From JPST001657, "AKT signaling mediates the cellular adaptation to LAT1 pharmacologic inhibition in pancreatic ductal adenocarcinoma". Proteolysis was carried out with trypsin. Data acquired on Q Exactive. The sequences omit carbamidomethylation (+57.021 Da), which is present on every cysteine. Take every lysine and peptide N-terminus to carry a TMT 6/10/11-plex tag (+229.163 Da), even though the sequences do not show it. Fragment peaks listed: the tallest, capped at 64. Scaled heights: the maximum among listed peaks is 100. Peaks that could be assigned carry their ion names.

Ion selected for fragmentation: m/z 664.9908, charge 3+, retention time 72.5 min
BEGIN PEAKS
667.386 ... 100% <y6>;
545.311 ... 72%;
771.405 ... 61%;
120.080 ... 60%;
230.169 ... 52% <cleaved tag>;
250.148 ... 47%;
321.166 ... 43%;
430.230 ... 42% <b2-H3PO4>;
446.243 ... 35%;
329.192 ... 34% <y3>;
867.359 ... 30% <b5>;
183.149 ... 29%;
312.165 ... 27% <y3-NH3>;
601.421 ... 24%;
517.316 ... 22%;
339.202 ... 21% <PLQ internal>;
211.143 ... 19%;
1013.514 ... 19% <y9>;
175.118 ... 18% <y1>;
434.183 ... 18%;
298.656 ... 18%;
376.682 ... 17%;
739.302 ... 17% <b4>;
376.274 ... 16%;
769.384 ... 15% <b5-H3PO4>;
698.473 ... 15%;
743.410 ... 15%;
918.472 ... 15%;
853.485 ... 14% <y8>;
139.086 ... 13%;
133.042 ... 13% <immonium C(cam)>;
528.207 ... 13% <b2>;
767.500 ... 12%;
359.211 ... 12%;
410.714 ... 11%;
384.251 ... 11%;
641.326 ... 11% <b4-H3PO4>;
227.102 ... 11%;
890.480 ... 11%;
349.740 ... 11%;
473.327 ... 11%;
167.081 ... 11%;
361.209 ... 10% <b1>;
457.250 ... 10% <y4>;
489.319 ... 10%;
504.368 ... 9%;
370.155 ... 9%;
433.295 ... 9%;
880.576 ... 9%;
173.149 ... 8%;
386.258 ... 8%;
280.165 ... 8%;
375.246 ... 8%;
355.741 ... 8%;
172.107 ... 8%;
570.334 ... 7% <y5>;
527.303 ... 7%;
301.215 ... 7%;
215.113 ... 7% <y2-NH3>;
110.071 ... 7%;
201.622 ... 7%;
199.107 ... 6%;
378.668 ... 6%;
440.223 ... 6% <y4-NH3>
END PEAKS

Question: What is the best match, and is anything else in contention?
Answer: MS(+79.97)PNQLCSVPLQPGR, confident

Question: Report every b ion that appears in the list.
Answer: b1, b2, b4 and b5.

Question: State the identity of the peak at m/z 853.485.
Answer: The annotation at m/z 853.485 is y8, which stands for the last 8 residues (SVPLQPGR), charge 1+.

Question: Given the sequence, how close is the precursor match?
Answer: Computed m/z 664.9914, giving -1.0 ppm error.

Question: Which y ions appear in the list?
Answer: y1, y3, y4, y5, y6, y8 and y9.